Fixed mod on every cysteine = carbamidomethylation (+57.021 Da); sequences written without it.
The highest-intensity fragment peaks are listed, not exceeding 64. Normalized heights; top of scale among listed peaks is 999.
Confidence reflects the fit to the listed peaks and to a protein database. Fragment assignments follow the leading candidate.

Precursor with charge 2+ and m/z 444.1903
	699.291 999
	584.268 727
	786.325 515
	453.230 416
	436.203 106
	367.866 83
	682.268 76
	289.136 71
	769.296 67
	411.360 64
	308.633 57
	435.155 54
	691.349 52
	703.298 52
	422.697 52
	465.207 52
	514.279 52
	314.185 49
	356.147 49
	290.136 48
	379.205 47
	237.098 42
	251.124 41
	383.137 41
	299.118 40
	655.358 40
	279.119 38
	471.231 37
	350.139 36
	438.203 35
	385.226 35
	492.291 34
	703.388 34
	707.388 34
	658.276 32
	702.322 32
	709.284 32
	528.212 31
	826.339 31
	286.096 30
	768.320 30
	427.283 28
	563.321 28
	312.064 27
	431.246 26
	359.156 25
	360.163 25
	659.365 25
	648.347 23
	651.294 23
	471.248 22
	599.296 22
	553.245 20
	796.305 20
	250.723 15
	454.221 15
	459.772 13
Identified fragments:
* 289.14 = y2-NH3
* 435.16 = b4
* 436.20 = y3-NH3
* 453.23 = y3
* 584.27 = y4
* 682.27 = y5-NH3
* 699.29 = y5
* 768.32 = y6-H2O
* 769.30 = y6-NH3
* 786.33 = y6
Best candidate: TSDMFMR [high, 98%]
Mods: none; Formula: C36H58N10O12S2; Precursor error: -1.9 ppm; Intensity explained: 64%; Species: Caulobacter vibrioides; Termini: one end was not made by the enzyme; Stretches of unproven order: F5-R7

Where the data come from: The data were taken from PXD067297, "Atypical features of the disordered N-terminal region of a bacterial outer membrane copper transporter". The sample originates from Caulobacter vibrioides NA1000. Sample conditions: strain: NA1000; medium: PYE. Digestion was done with trypsin. Source instrument: timsTOF Pro.